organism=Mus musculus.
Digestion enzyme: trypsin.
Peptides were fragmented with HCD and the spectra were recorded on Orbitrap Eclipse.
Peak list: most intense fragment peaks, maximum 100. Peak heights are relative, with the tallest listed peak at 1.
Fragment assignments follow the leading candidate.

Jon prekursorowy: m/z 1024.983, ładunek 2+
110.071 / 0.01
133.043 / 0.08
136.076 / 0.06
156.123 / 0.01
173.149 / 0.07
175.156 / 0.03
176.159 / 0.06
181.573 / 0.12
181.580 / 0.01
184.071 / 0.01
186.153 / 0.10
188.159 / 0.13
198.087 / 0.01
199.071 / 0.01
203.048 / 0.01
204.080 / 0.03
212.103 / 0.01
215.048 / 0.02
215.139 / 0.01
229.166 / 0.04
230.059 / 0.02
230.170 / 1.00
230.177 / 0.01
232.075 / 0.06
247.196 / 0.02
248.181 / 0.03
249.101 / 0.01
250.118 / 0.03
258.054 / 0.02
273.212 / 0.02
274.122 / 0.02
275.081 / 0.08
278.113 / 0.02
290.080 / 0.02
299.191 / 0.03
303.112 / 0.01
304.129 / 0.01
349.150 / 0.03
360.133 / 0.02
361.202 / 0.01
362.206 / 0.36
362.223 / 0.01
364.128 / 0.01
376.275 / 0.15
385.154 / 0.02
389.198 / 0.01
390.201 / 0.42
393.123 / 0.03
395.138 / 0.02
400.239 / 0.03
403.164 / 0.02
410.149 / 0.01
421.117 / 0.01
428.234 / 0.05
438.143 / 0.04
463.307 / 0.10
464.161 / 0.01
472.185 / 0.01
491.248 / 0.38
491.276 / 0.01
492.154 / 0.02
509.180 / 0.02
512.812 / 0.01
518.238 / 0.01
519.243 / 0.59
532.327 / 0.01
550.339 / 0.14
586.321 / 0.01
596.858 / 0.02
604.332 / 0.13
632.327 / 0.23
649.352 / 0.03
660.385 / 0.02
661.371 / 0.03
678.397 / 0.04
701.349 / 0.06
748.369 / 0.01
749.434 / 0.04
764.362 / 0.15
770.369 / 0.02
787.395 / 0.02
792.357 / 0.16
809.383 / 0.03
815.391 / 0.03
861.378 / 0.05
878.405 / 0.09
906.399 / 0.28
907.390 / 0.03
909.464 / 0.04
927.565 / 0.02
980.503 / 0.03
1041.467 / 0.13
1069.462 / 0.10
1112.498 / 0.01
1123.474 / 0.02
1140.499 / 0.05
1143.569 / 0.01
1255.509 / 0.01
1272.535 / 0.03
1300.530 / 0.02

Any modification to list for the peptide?
Yep: a TMT 6/10/11-plex tag on the N-terminus, carbamidomethylation on C1, carbamidomethylation on C4, carbamidomethylation on C8 and a TMT 6/10/11-plex tag on K13.

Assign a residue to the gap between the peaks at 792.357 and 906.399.
The difference is 114.042, which corresponds to asparagine (N), residue mass 114.043.

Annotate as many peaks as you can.
  376.275 y_1
  463.307 y_2
  550.339 y_3
  678.397 y_4
  749.434 y_5
  909.464 y_6
  980.503 y_7
  1143.569 y_8
  390.201 b_1
  519.243 b_2
  632.327 b_3
  792.357 b_4
  906.399 b_5
  1069.462 b_6
  1140.499 b_7
  1300.530 b_8
  532.327 y_3-H2O
  660.385 y_4-H2O
  661.371 y_4-NH3
  1123.474 b_7-NH3
  362.206 a_1
  491.248 a_2
  604.332 a_3
  764.362 a_4
  878.405 a_5
  1041.467 a_6
  1112.498 a_7
  1272.535 a_8
  204.080 int. AC(cam)-CO
  232.075 int. AC(cam)
  250.118 int. NY-CO
  274.122 int. LC(cam)
  275.081 int. C(cam)N
  278.113 int. NY
  303.112 int. AC(cam)A
  349.150 int. NYA
  360.133 int. C(cam)AQ
  385.154 int. ELC(cam)-H2O
  395.138 int. YAC(cam)
  403.164 int. ELC(cam)
  438.143 int. C(cam)NY
  509.180 int. C(cam)NYA
  133.043 immonium C(cam)
  136.076 immonium Y
  230.170 tag ion

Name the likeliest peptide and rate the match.
(tmt)-C(cam)ELC(cam)NYAC(cam)AQSSK(tmt)
Estimated probability: 99%

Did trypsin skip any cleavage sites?
None were missed.

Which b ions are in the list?
b1, b2, b3, b4, b5, b6, b7 and b8.

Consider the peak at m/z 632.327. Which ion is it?
m/z: 632.327 | Ion: b_3 | Description: the first 3 residues (CEL), charge 1+

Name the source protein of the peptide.
BCL11 transcription factor A (Bcl11a, Q9QYE3), residues 772 to 784; number of other genes with the same peptide: 1.